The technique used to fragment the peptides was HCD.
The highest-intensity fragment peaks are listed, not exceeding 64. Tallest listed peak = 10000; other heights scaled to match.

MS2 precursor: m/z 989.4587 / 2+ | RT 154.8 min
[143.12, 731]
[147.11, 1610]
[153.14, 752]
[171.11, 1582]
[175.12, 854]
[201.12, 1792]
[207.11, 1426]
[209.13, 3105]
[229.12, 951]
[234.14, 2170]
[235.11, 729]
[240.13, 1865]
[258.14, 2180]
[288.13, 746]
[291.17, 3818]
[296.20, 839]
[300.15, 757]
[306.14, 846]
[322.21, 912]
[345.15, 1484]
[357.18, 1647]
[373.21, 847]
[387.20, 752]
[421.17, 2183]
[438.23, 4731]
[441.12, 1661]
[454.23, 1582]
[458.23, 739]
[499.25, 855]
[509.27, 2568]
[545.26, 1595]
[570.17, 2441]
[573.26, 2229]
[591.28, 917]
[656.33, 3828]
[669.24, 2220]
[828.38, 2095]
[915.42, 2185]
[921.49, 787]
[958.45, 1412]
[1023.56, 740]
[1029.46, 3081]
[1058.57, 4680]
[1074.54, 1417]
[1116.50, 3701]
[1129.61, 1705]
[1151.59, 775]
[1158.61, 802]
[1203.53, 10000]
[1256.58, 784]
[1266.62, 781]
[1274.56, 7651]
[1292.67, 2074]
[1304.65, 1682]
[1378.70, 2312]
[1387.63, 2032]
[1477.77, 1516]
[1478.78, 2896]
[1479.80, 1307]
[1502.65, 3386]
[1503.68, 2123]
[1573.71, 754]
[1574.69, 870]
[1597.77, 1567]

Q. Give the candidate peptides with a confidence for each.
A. GLSFADLASSNSGDFAFGSK, confident

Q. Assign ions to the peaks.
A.
ion	m/z
a(2)	143.12
y(1)	147.11
b(2)	171.11
LS internal	201.12
SF-CO internal	207.11
DL internal	229.12
y(2)	234.14
SF internal	235.11
b(3)-H2O	240.13
b(3)	258.14
SFA-H2O internal	288.13
y(3)	291.17
ADL internal	300.15
SFA internal	306.14
b(4)-H2O	387.20
SFAD internal	421.17
y(4)	438.23
b(5)-H2O	458.23
y(5)	509.27
b(6)-H2O	573.26
b(6)	591.28
y(6)	656.33
y(8)	828.38
y(9)	915.42
y(10)	1029.46
y(11)	1116.50
y(12)	1203.53
y(13)	1274.56
y(14)	1387.63
y(16)	1573.71

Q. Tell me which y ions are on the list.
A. y1, y2, y3, y4, y5, y6, y8, y9, y10, y11, y12, y13, y14 and y16.